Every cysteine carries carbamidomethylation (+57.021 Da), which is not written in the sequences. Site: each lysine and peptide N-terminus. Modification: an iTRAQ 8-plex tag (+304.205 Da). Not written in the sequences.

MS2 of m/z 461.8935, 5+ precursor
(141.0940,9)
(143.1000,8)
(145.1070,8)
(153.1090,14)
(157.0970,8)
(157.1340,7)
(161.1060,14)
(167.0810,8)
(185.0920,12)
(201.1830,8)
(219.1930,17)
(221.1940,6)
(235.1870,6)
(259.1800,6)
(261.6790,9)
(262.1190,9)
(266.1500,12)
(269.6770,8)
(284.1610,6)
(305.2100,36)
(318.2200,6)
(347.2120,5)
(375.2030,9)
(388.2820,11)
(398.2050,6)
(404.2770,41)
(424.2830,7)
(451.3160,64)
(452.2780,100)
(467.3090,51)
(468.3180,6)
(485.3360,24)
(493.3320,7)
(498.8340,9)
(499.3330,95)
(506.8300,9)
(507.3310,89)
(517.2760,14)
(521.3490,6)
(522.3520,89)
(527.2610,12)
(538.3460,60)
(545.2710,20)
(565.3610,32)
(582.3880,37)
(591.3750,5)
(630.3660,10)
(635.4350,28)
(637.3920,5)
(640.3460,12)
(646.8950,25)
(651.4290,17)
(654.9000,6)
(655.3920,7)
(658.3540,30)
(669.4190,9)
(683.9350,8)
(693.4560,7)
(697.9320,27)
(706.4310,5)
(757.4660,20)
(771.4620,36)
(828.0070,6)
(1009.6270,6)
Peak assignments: none
Proposed peptides: unknown

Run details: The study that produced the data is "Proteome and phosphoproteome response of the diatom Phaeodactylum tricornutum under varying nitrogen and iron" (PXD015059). Material from Phaeodactylum tricornutum was analysed. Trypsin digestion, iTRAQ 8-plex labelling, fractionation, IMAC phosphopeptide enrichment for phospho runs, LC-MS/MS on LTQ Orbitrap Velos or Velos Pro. Recorded for this sample: material: cells. Enzymatic digestion was performed using trypsin. MS instrument: LTQ Orbitrap Velos.